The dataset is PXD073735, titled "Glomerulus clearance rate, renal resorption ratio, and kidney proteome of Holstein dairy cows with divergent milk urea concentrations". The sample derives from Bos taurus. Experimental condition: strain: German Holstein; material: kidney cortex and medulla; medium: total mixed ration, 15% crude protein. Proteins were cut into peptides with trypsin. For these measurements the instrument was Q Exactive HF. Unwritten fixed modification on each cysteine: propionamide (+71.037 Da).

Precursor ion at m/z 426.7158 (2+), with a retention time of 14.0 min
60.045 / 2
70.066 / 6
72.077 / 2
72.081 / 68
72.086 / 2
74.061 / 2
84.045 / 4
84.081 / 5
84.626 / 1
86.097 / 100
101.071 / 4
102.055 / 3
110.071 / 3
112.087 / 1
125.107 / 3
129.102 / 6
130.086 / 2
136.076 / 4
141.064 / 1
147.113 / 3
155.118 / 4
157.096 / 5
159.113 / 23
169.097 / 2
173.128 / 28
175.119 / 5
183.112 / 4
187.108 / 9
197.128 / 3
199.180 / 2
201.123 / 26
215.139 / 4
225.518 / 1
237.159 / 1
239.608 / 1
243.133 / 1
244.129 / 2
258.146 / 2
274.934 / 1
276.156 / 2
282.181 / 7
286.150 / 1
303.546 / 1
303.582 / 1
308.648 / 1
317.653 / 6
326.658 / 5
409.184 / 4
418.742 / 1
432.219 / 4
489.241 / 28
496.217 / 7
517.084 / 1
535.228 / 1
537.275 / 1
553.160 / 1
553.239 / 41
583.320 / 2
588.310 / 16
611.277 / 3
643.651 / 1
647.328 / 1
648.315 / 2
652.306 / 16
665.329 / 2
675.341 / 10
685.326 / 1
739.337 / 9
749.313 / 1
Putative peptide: LSVGSSM[Oxidation]R
Conf.: 99%
Mods: oxidation on M7; Mass error: -0.1 ppm; Bond coverage: 6 of 7; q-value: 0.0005; Protein match: Large neutral amino acids transporter small subunit 4 (SLC43A2, Q0VCM6); Order not shown by the fragments: S6-M7
Fragment annotation: Imm-S = 60.045 | Imm-V = 72.081 | Imm-L/I = 86.097 | Imm-R-NH3 = 112.087 | int(VG-CO) = 129.102 | int(VG) = 157.096 | int(SV-CO) = 159.113 | int(SV-H2O) = 169.097 | a2 = 173.128 | y1 = 175.119 | b2-H2O = 183.112 | int(SV) = 187.108 | b2 = 201.123 | y4-H2O++ = 239.608 | int(SVG) = 244.129 | b3-H2O = 282.181 | y6-H2O++ = 317.653 | y6++ = 326.658 | y3 = 409.184 | y4-CH4SO = 432.219 | y5-CH4SO = 489.241 | y4 = 496.217 | y5-H2O = 535.228 | y5 = 553.239 | y6-CH4SO = 588.310 | y6 = 652.306 | y7-CH4SO = 675.341 | y7 = 739.337